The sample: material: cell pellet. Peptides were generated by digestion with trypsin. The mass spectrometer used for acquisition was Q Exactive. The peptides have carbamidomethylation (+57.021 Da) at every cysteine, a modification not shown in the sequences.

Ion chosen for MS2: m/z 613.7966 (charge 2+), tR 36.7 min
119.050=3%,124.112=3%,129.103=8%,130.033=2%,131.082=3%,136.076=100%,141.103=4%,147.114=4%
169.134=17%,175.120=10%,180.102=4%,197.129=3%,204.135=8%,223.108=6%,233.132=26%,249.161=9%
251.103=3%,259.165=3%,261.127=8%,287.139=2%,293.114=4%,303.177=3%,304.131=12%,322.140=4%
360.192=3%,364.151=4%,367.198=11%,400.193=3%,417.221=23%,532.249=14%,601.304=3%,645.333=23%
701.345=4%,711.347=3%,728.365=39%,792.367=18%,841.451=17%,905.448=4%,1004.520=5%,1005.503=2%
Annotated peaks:
a2+: 131.08
Imm-Y: 136.08
y1+: 175.12
internal-SY-CO: 223.11
internal-IM(ox)-CO: 233.13
internal-SY: 251.10
internal-IM(ox): 261.13
y2+: 303.18
b3-H2O+: 304.13
b3+: 322.14
y3-NH3+: 400.19
y3+: 417.22
y4+: 532.25
y5+: 645.33
y6-CH4SO+: 728.37
y6+: 792.37
y7-CH4SO+: 841.45
y7+: 905.45
y8-CH4SO+: 1004.52
Interpretation: ASYIM(ox)LDNQR (99%)
Mods: oxidation on M5
Precursor error: +2.1 ppm
Intensity explained: 75%
Backbone bonds with an ion: 7 of 9
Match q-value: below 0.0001
Neutral mass: 1225.579 Da